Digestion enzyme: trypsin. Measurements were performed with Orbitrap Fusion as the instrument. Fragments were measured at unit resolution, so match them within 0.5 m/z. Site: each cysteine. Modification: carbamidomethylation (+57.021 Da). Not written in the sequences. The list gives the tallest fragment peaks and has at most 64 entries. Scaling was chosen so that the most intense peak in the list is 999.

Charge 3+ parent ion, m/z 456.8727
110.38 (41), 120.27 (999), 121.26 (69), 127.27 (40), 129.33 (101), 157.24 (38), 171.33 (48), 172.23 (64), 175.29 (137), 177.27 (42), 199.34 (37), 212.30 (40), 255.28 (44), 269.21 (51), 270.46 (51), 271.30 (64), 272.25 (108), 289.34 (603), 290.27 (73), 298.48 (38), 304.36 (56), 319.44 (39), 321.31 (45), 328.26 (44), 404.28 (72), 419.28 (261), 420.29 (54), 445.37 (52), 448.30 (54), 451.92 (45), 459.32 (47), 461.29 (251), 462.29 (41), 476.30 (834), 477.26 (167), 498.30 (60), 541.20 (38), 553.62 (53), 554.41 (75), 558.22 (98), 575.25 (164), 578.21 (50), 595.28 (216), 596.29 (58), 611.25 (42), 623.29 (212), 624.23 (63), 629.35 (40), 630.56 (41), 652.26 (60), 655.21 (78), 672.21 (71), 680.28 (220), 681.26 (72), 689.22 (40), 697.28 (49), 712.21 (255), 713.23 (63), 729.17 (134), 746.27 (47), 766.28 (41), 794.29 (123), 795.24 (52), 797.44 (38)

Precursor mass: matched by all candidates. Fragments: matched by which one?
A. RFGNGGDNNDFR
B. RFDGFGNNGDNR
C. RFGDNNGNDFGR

RFDGFGNNGDNR, labeled B. Matched b and y ion counts: 3 for A, 14 for B and 3 for C.

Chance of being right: 99%
Assigned peaks: 120.27 (Imm-F), 129.33 (a1), 175.29 (y1), 272.25 (y2-NH3), 289.34 (y2), 304.36 (b2), 404.28 (y3), 419.28 (b3), 420.29 (b3 isotope), 461.29 (y4), 462.29 (y4 isotope), 476.30 (b4), 477.26 (b4 isotope), 558.22 (y5-NH3), 575.25 (y5), 595.28 (a5), 623.29 (b5), 624.23 (b5 isotope), 680.28 (b6), 681.26 (b6 isotope), 689.22 (y6), 746.27 (y7), 794.29 (b7), 795.24 (b7 isotope)